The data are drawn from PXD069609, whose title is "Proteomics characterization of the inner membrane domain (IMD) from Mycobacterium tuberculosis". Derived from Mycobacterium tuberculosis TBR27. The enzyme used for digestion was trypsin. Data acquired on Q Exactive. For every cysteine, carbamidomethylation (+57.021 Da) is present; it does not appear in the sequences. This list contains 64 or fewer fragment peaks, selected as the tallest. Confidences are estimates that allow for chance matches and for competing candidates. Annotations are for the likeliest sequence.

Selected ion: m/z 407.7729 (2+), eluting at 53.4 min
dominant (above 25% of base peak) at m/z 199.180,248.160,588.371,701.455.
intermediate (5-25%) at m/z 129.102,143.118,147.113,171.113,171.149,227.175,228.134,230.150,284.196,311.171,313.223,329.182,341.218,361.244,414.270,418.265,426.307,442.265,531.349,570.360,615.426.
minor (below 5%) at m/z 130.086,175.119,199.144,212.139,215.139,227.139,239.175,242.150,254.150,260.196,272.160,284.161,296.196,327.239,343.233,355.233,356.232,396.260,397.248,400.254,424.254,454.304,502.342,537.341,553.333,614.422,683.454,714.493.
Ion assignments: y6+ 588.371; a2+ 199.180; y2+ 248.160; y7+ 701.455; y4+ 418.265; int(GLG) 228.134; b2+ 227.175; y1-H2O+ 129.102; int(LGLG) 341.218; y2-H2O+ 230.150; y1+ 147.113; y6-H2O+ 570.360; b3+ 284.196; int(LG-CO) 143.118; int(LG) 171.113; y5+ 531.349; a5+ 426.307; y3+ 361.244; int(GLT) 272.160; y1-NH3+ 130.086; y4-H2O+ 400.254; int(LT) 215.139; int(GLT-H2O) 254.150; y3-H2O+ 343.233; b5+ 454.304
Proposed peptides:
  LLGLGLTK (0.99)
Modified residues: none | Elemental formula: C38H71N9O10 | Monoisotopic mass: 813.5324 Da | Share of listed intensity explained: 79% | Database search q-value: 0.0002 | Protein match: Ribonuclease D (rnd, A0A2I7WAF3) | Position in protein: 156-163 | Species: Mycobacterium tuberculosis | Order taken from the database: none